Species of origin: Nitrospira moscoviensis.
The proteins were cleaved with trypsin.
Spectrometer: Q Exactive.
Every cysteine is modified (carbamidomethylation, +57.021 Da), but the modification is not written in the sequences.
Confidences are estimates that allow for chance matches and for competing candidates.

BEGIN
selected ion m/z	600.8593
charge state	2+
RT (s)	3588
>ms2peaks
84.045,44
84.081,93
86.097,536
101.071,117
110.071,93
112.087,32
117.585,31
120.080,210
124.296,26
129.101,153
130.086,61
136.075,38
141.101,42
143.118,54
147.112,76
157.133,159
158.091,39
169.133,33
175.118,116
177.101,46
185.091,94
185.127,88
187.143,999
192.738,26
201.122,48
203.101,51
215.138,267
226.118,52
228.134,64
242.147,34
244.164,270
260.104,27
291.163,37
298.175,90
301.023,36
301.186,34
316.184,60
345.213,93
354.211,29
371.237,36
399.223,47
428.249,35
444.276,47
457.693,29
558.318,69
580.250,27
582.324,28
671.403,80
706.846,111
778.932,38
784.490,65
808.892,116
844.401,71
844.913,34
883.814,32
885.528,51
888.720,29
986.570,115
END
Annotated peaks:
187.143 → a2
86.097 → imm(L/I)
244.164 → y2
215.138 → b2
129.101 → y1-H2O
986.570 → y9
185.091 → int TT-H2O
84.081 → imm(K-NH3)
345.213 → y3
298.175 → b3-H2O
671.403 → y6
147.112 → y1
558.318 → y5
784.490 → y7
228.134 → int LN
130.086 → y1-NH3
316.184 → b3
203.101 → int TT
885.528 → y8
201.122 → int VT
399.223 → b4-H2O
444.276 → y4
428.249 → int LNVT
Peptide call: TLTTLLNVTPK
ID confidence: firm
Lower-ranked matches: none
Mods: none
Theoretical neutral mass: 1199.7125 Da
Error: -7.1 ppm
Matched intensity: 63%
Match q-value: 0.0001
Organism: Nitrospira moscoviensis
Order taken from the database: T1-L2